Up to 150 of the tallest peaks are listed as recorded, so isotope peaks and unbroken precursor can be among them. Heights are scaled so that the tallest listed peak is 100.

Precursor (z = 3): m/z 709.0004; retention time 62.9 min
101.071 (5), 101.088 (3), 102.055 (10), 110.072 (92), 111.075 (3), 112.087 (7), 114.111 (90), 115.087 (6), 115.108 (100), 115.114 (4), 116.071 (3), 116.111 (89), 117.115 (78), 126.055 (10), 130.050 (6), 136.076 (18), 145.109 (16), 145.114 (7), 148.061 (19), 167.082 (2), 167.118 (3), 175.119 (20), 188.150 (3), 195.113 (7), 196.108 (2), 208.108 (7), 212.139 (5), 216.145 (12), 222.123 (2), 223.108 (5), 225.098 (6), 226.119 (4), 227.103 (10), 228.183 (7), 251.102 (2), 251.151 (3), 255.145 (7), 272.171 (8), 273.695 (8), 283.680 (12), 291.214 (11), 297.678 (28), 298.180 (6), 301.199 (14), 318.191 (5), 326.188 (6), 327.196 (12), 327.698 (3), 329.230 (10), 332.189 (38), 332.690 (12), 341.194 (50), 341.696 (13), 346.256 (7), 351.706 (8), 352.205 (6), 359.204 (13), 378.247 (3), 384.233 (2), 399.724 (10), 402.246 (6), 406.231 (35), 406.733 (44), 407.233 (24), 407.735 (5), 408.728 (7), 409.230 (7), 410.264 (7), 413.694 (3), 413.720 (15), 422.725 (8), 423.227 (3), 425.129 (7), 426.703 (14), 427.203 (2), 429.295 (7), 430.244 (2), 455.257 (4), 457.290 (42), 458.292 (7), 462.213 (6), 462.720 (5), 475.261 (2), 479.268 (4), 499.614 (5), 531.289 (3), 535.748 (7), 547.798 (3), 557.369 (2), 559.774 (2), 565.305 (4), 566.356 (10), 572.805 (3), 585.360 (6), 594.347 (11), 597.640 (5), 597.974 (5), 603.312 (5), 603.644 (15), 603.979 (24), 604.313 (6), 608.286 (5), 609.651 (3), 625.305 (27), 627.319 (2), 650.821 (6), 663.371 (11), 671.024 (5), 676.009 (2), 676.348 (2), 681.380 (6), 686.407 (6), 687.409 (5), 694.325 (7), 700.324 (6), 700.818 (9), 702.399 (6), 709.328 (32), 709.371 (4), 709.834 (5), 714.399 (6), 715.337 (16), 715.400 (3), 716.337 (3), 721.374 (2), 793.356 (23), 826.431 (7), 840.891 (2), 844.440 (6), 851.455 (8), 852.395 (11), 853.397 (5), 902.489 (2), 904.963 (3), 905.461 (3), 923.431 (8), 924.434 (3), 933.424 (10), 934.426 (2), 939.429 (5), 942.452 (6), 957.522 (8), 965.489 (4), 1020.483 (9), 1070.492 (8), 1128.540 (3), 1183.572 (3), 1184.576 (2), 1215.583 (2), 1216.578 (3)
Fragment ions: 101.071 immonium Q, 102.055 immonium E, 110.072 immonium H, 111.075 immonium H+i, 114.111 reporter, 115.108 reporter, 115.114 reporter, 116.111 reporter, 117.115 reporter, 130.050 y1-18, 136.076 immonium Y, 145.109 tag ion, 148.061 y1, 188.150 a1, 216.145 b1, 297.678 b4(2+), 298.180 b4(2+)+i, 329.230 b2, 332.189 b5-18(2+), 332.690 b5-18(2+)+i, 341.194 b5(2+), 341.696 b5(2+)+i, 413.720 b6-18(2+), 422.725 b6(2+), 423.227 b6(2+)+i, 429.295 a3, 457.290 b3, 458.292 b3+i, 479.268 b7(2+), 531.289 internal K(+144.10)EE, 535.748 y8-98(2+), 547.798 b8(2+), 566.356 a4, 594.347 b4, 663.371 b5-18, 681.380 b5, 686.407 internal YLHK(+144.10), 687.409 internal YLHK(+144.10)+i, 826.431 b6-18, 844.440 b6, 904.963 b13-98(2+), 905.461 b13-98(2+)+i, 933.424 y7-98, 934.426 y7-98+i, 957.522 b7, 1070.492 y8-98, 1183.572 y9-98, 1184.576 y9-98+i
Shortlist:
1. (+144.10)-ALQHSYLHK(+144.10)EES(+79.97)DAE 0.99
Mods: an iTRAQ 4-plex tag on the N-terminus, an iTRAQ 4-plex tag on K9 and phosphorylation on S12 | Molecular formula: C83[13C]6H138N23[15N]2O33P | Calculated mass: 2123.9768 Da | Error: +1.2 ppm | Share of listed intensity explained: 54% | Protein: Cyclin-dependent kinase 4 (Cdk4, P30285) | Position in protein: 289-303 | Residues the ladder does not order: K9-A14

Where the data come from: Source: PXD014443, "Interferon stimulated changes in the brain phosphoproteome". The sample was sourced from Mus musculus. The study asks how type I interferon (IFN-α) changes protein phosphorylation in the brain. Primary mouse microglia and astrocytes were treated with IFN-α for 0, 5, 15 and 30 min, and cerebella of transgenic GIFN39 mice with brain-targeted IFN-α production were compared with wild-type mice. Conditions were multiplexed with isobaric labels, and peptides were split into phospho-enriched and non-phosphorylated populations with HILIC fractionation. Experimental condition: material: primary astrocytes; extract: singly phosphorylated peptides; fraction: 2. Proteins were digested with trypsin. The mass spectrometer was Q Exactive.